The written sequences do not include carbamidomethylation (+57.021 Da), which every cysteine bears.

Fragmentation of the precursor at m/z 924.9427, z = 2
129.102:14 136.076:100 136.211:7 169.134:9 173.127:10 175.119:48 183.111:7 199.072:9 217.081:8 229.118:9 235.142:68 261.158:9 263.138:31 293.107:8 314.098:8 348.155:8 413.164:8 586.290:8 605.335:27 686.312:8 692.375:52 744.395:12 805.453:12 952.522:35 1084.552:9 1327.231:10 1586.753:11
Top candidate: YVFDENEFLSPYGIR
Confidence: 0.90
PTMs: none
Explained intensity: 74%
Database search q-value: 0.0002
Source protein: Uncharacterized protein (TRIADDRAFT_64174, B3S578)
Assigned peaks:
* 175.119 = y_1
* 605.335 = y_5
* 692.375 = y_6
* 805.453 = y_7
* 952.522 = y_8
* 1586.753 = y_13
* 263.138 = b_2
* 235.142 = a_2
* 261.158 = int. FL
* 348.155 = int. SPY
* 136.076 = immonium Y

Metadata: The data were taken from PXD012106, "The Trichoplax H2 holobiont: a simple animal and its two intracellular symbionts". The sample is from Trichoplax sp. H2. Conditions of this sample: material: whole animals. Digestion: trypsin. The mass spectrometer used was Q Exactive, with HCD as the fragmentation method.